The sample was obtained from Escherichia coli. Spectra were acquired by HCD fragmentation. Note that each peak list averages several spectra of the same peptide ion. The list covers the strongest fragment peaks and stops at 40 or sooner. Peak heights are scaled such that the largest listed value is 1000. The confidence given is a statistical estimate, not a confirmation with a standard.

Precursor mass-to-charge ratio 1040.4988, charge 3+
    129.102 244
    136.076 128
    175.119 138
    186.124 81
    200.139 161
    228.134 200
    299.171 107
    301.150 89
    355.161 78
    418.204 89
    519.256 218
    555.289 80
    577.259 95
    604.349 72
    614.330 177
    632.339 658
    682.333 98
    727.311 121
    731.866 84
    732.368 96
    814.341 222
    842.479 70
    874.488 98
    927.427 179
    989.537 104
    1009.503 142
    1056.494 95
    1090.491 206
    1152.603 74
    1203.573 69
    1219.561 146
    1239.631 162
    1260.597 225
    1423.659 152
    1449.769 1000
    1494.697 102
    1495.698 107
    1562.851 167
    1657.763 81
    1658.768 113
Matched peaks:
136.076  imm. Y
175.119  y1
200.139  a2
228.134  b2
299.171  b3
355.161  internal-PEQ
418.204  y3
555.289  b5
682.333  b12^2
727.311  y6
731.866  b13^2
732.368  b13^2 iso1
814.341  y7
927.427  y8
1009.503  b9
1090.491  y9
1203.573  y10
1260.597  y11
1423.659  y12
1494.697  y13
1495.698  y13 iso1
1657.763  y14
1658.768  y14 iso1
Sequences that fit:
- NLAQQKPNDPEQVYAYGLYLSGHDQDR (prob. 99%)
Calculated monoisotopic mass: 3118.4744 Da; Share of listed intensity explained: 46%; Order not fixed by the main ion series: N1-L2, K6-D9, P10-Q12, G22-D24, Q25-D26